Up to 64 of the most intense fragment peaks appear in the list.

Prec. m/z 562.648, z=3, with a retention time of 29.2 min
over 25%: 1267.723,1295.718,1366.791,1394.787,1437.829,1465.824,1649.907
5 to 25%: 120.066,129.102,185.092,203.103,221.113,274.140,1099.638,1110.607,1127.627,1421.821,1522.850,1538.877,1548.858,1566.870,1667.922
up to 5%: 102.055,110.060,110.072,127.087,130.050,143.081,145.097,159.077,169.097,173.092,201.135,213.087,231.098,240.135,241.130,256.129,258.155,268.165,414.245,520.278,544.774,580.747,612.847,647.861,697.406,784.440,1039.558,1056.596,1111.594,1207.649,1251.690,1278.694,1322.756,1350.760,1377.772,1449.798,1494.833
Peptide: TRVSVQRTQAPAVATT [secure]
PTMs: none | Elemental formula: C70H124N24O24 | Intensity explained: 81% | Protein's organism: Mus musculus | Observed mass: 1684.922 Da | Order not fixed by the main ion series: T1-R2, V3-R7, T8-Q9
Marked peaks:
y1-H2O: 102.055
y1: 120.066
int AT-CO: 145.097
int AP: 169.097
int AT: 173.092
y2-H2O: 203.103
y2: 221.113
int APA: 240.135
b2-NH3: 241.130
b2: 258.155
int PAV: 268.165
y3-H2O: 274.140
b7²⁺: 414.245
b11²⁺: 612.847
b9-NH3: 1039.558
b9: 1056.596
a10: 1099.638
b10-NH3: 1110.607
b10: 1127.627
b11-NH3: 1207.649
a12: 1267.723
b12-NH3: 1278.694
b12: 1295.718
a13: 1366.791
b13-NH3: 1377.772
b13: 1394.787
a14: 1437.829
b14: 1465.824
a15: 1538.877
b15-H2O: 1548.858
b15: 1566.870

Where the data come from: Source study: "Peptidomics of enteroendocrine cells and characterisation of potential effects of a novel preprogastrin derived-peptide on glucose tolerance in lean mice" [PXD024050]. Organism(s): Mus musculus. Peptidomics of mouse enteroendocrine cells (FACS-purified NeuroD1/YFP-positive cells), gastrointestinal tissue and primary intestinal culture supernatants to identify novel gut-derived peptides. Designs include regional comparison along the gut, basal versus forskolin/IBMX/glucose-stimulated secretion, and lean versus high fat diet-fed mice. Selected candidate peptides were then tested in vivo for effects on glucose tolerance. Which protease was used? None; the peptides were measured undigested. Measured on Q Exactive.